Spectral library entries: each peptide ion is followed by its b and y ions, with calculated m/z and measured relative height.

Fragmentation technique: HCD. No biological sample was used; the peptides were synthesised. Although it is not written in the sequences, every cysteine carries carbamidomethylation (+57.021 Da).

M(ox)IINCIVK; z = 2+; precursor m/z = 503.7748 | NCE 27
m=859.507 i=12 (y7)
m=761.368 i=4 (b6)
m=746.423 i=100 (y6)
m=648.284 i=3 (b5)
m=633.339 i=37 (y5)
m=519.296 i=5 (y4)
m=488.254 i=2 (b4)
m=374.211 i=11 (b3)
m=373.715 i=2 (y6 2+)
m=359.265 i=3 (y3)
m=261.127 i=25 (b2)
m=246.181 i=10 (y2)
m=147.113 i=17 (y1)

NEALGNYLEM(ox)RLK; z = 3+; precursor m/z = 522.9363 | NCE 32
m=1139.588 i=8 (y9)
m=1082.566 i=2 (y8)
m=968.523 i=7 (y7)
m=805.460 i=18 (y6)
m=762.342 i=1 (b7)
m=726.879 i=8 (y12 2+)
m=692.376 i=26 (y5)
m=662.358 i=58 (y11 2+)
m=626.840 i=67 (y10 2+)
m=599.278 i=1 (b6)
m=570.298 i=100 (y9 2+)
m=563.333 i=12 (y4)
m=541.787 i=18 (y8 2+)
m=484.765 i=12 (y7 2+)
m=428.214 i=1 (b4)
m=416.298 i=5 (y3)
m=403.234 i=3 (y6 2+)
m=346.692 i=2 (y5 2+)
m=315.130 i=18 (b3)
m=282.170 i=2 (y4 2+)
m=260.197 i=3 (y2)
m=244.093 i=38 (b2)
m=147.113 i=7 (y1)

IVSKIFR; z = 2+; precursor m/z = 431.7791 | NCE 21
m=749.467 i=10 (y6)
m=688.439 i=1 (b6)
m=650.398 i=100 (y5)
m=563.366 i=8 (y4)
m=541.371 i=2 (b5)
m=435.271 i=11 (y3)
m=428.287 i=1 (b4)
m=375.237 i=27 (y6 2+)
m=325.703 i=35 (y5 2+)
m=322.187 i=4 (y2)
m=300.192 i=3 (b3)
m=282.187 i=1 (y4 2+)
m=213.160 i=32 (b2)
m=175.119 i=2 (y1)

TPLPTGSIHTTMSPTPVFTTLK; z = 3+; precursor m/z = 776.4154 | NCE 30
m=1322.702 i=11 (y12)
m=1221.655 i=14 (y11)
m=1090.614 i=41 (y10)
m=1065.069 i=21 (y20 2+)
m=1008.527 i=100 (y19 2+)
m=1003.582 i=62 (y9)
m=909.477 i=11 (y17 2+)
m=805.482 i=49 (y7)
m=553.796 i=10 (b11 2+)
m=503.272 i=7 (b10 2+)
m=462.292 i=11 (y4)
m=312.192 i=63 (b3)
m=199.108 i=75 (b2)
m=147.113 i=15 (y1)

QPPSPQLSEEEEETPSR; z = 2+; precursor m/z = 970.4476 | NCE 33
m=1714.777 i=31 (y15)
m=1617.724 i=5 (y14)
m=1530.692 i=35 (y13)
m=1433.639 i=9 (y12)
m=1305.580 i=59 (y11)
m=1192.496 i=100 (y10)
m=1105.464 i=28 (y9)
m=976.422 i=30 (y8)
m=906.418 i=52 (y16 2+)
m=857.892 i=23 (y15 2+)
m=847.379 i=21 (y7)
m=809.366 i=4 (y14 2+)
m=765.850 i=81 (y13 2+)
m=718.337 i=18 (y6)
m=589.294 i=16 (y5)
m=507.256 i=17 (b5)
m=460.251 i=39 (y4)
m=410.203 i=21 (b4)
m=359.204 i=54 (y3)
m=323.171 i=3 (b3)
m=262.151 i=2 (y2)
m=226.119 i=67 (b2)
m=175.119 i=8 (y1)

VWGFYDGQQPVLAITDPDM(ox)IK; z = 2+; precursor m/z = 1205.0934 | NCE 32
m=1919.942 i=1 (y17)
m=1756.879 i=2 (y16)
m=1641.852 i=3 (y15)
m=1584.830 i=1 (y14)
m=1461.716 i=1 (b13)
m=1456.772 i=4 (y13)
m=1390.679 i=1 (b12)
m=1328.713 i=45 (y12)
m=1277.595 i=2 (b11)
m=1231.660 i=3 (y11)
m=1178.526 i=1 (b10)
m=1132.592 i=12 (y10)
m=1081.474 i=10 (b9)
m=1019.508 i=20 (y9)
m=953.415 i=7 (b8)
m=948.471 i=17 (y8)
m=835.387 i=23 (y7)
m=825.357 i=2 (b7)
m=768.335 i=6 (b6)
m=734.339 i=12 (y6)
m=653.308 i=6 (b5)
m=619.312 i=100 (y5)
m=522.259 i=1 (y4)
m=490.245 i=8 (b4)
m=407.232 i=10 (y3)
m=343.176 i=25 (b3)
m=286.155 i=20 (b2)
m=260.197 i=3 (y2)
m=147.113 i=2 (y1)

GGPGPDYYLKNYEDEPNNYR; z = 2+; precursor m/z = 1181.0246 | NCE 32
m=1717.782 i=19 (y13)
m=1569.686 i=20 (b14)
m=1554.718 i=38 (y12)
m=1454.659 i=8 (b13)
m=1441.634 i=57 (y11)
m=1313.539 i=86 (y10)
m=1199.496 i=44 (y9)
m=1162.553 i=13 (b11)
m=1124.003 i=59 (y18 2+)
m=1048.510 i=13 (b10)
m=1046.966 i=27 (y16 2+)
m=1036.433 i=30 (y8)
m=940.926 i=20 (y14 2+)
m=920.415 i=18 (b9)
m=907.390 i=23 (y7)
m=807.331 i=21 (b8)
m=792.363 i=100 (y6)
m=663.321 i=91 (y5)
m=663.312 i=91 (b12 2+)
m=644.267 i=14 (b7)
m=481.204 i=15 (b6)
m=452.225 i=12 (y3)
m=338.182 i=8 (y2)
m=269.124 i=8 (b4)
m=175.119 i=16 (y1)

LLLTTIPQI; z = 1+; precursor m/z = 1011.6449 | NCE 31
m=655.439 i=2 (b6)
m=542.355 i=19 (b5)
m=470.297 i=7 (y4)
m=441.307 i=9 (b4)
m=357.213 i=100 (y3)
m=340.259 i=30 (b3)
m=260.160 i=7 (y2)
m=227.175 i=31 (b2)

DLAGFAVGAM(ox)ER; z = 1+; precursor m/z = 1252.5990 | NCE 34
m=1137.572 i=32 (y11)
m=802.409 i=13 (b9)
m=731.372 i=11 (b8)
m=674.351 i=22 (b7)
m=579.255 i=3 (y5)
m=575.282 i=47 (b6)
m=504.245 i=26 (b5)
m=451.197 i=3 (y3)
m=357.177 i=12 (b4)
m=304.162 i=31 (y2)
m=300.155 i=5 (b3)
m=229.118 i=6 (b2)
m=175.119 i=100 (y1)

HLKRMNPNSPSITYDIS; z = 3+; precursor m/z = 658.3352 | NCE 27
m=1078.557 i=1 (b9)
m=934.478 i=4 (b16 2+)
m=877.936 i=100 (b15 2+)
m=820.422 i=6 (b14 2+)
m=780.430 i=2 (b6)
m=738.891 i=22 (b13 2+)
m=688.367 i=36 (b12 2+)
m=631.825 i=11 (b11 2+)
m=588.309 i=1 (b10 2+)
m=539.782 i=3 (b9 2+)
m=496.266 i=1 (b8 2+)
m=334.161 i=1 (y3)
m=251.150 i=4 (b2)
m=219.134 i=5 (y2)
m=110.071 i=2 (imm(H))
m=106.050 i=4 (y1)

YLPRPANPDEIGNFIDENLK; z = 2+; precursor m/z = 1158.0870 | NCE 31
m=1941.966 i=19 (y17)
m=1812.891 i=65 (b16)
m=1785.865 i=15 (y16)
m=1697.865 i=32 (b15)
m=1584.781 i=28 (b14)
m=1503.733 i=18 (y13)
m=1437.712 i=34 (b13)
m=1323.669 i=19 (b12)
m=1291.653 i=33 (y11)
m=1266.648 i=54 (b11)
m=1162.610 i=23 (y10)
m=1153.564 i=74 (b10)
m=1085.034 i=20 (b19 2+)
m=1076.555 i=14 (y19 2+)
m=1049.526 i=42 (y9)
m=1028.492 i=14 (b18 2+)
m=1024.521 i=82 (b9)
m=1020.013 i=92 (y18 2+)
m=971.487 i=6 (y17 2+)
m=971.471 i=6 (b17 2+)
m=906.949 i=7 (b16 2+)
m=878.462 i=24 (y7)
m=849.436 i=9 (b15 2+)
m=812.441 i=83 (b7)
m=792.894 i=45 (b14 2+)
m=731.393 i=34 (y6)
m=719.360 i=15 (b13 2+)
m=698.398 i=19 (b6)
m=662.338 i=9 (b12 2+)
m=618.309 i=82 (y5)
m=577.285 i=11 (b10 2+)
m=530.309 i=50 (b4)
m=503.282 i=100 (y4)
m=374.240 i=76 (y3)
m=277.155 i=13 (b2)
m=260.197 i=45 (y2)
m=147.113 i=39 (y1)

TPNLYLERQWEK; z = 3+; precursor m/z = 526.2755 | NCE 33
m=1151.584 i=11 (y8)
m=988.521 i=12 (y7)
m=875.437 i=8 (y6)
m=746.394 i=6 (y5)
m=738.386 i=52 (y11 2+)
m=702.382 i=6 (b6)
m=689.859 i=100 (y10 2+)
m=651.336 i=7 (b10 2+)
m=632.838 i=54 (y9 2+)
m=576.296 i=61 (y8 2+)
m=494.764 i=30 (y7 2+)
m=494.267 i=10 (b8 2+)
m=462.235 i=5 (y3)
m=438.222 i=10 (y6 2+)
m=426.235 i=11 (b4)
m=313.151 i=7 (b3)
m=276.155 i=9 (y2)
m=199.108 i=29 (b2)
m=147.113 i=64 (y1)

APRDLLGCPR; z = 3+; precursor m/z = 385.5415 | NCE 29
m=723.415 i=4 (b7)
m=715.392 i=2 (y6)
m=666.393 i=3 (b6)
m=602.308 i=8 (y5)
m=553.309 i=43 (b5)
m=542.290 i=27 (y9 2+)
m=493.764 i=4 (y8 2+)
m=489.224 i=100 (y4)
m=440.225 i=29 (b4)
m=432.202 i=9 (y3)
m=325.198 i=1 (b3)
m=277.158 i=1 (b5 2+)
m=272.172 i=27 (y2)
m=220.616 i=12 (b4 2+)
m=175.119 i=10 (y1)
m=169.097 i=1 (b2)
m=136.589 i=1 (y2 2+)

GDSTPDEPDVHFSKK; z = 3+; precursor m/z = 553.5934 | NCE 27
m=957.515 i=6 (y8)
m=743.862 i=8 (y13 2+)
m=700.346 i=9 (y12 2+)
m=649.822 i=100 (y11 2+)
m=601.296 i=4 (y10 2+)
m=543.783 i=7 (y9 2+)
m=479.261 i=5 (y8 2+)
m=373.221 i=6 (y6 2+)
m=361.135 i=2 (b4)
m=260.088 i=3 (b3)
m=173.056 i=5 (b2)
m=147.113 i=6 (y1)